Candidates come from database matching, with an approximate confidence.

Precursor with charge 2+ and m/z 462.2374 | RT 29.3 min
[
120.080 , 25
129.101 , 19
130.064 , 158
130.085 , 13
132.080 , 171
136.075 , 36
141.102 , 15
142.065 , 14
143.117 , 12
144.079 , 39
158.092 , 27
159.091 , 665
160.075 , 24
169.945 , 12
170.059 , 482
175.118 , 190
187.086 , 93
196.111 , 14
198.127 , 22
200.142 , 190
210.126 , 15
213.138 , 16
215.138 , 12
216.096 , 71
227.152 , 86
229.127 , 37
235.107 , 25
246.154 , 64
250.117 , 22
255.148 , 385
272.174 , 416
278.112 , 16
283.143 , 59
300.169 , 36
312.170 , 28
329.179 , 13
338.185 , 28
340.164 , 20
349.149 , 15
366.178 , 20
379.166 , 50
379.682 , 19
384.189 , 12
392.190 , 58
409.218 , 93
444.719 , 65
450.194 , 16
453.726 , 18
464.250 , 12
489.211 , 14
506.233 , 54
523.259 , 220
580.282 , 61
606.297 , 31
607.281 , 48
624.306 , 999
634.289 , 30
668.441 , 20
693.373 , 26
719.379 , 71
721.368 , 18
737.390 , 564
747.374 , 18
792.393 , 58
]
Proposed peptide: WLTNYAR (confidence 99%)
PTMs: none | Formula: C43H62N12O11 | Calculated mass: 922.4661 Da | Precursor mass error: -6.3 ppm | Matched intensity: 62% | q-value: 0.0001 | Order taken from the database: none
Peak identities: y5+ 624.306, immonium W 159.091, y6+ 737.390, a2+ 272.174, y4+ 523.259, y1+ 175.118, y3+ 409.218, y6-H2O+ 719.379, int. TN 216.096, y2+ 246.154, y3-NH3+ 392.190, y4-NH3+ 506.233, y5-NH3+ 607.281, y2-NH3+ 229.127, b2+ 300.169, immonium Y 136.075, y5-H2O+ 606.297, y1-NH3+ 158.092, int. YA 235.107, int. NY-CO 250.117, prec-NH3++ 453.726, int. TNYA 450.194, int. NY 278.112, int. NYA 349.149, int. LTN 329.179, int. LT 215.138

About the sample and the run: Protease used: trypsin. Mass spectrometer Orbitrap Exploris 480, fragmentation HCD.